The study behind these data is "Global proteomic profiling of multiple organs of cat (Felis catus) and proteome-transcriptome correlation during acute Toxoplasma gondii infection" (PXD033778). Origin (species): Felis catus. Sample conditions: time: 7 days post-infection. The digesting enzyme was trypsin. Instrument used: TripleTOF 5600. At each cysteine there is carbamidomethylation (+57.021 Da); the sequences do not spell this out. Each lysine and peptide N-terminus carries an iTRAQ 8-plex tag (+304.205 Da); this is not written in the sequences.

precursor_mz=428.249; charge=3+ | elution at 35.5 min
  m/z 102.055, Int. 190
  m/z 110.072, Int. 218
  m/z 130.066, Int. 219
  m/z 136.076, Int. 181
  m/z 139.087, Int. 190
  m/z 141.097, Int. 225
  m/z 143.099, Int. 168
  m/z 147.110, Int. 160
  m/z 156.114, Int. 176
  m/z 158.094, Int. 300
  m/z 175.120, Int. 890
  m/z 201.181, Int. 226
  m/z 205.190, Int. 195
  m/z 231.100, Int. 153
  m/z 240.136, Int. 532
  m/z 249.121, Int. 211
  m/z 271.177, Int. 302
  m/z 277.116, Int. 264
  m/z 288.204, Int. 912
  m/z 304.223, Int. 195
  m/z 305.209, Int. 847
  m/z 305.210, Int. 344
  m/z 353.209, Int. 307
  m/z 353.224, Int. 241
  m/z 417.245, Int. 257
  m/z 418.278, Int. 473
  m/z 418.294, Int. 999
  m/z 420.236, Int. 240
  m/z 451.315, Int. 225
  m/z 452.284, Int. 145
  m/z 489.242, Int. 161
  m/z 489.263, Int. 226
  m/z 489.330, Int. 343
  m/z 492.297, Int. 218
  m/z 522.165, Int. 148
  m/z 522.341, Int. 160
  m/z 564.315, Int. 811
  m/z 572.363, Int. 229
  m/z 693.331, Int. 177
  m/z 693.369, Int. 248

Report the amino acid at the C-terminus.
Arginine [R].

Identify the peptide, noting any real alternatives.
#1 LATEFELR: 90%

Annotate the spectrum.
ion	m/z
y1	175.120
y2	288.204
y3	417.245
y4	564.315
y5	693.369
b1	418.294
b2	489.330
y1-NH3	158.094
y2-NH3	271.177
b3-H2O	572.363
TE internal	231.100
EF-CO internal	249.121
EF internal	277.116
imm. E	102.055
cleaved tag	305.210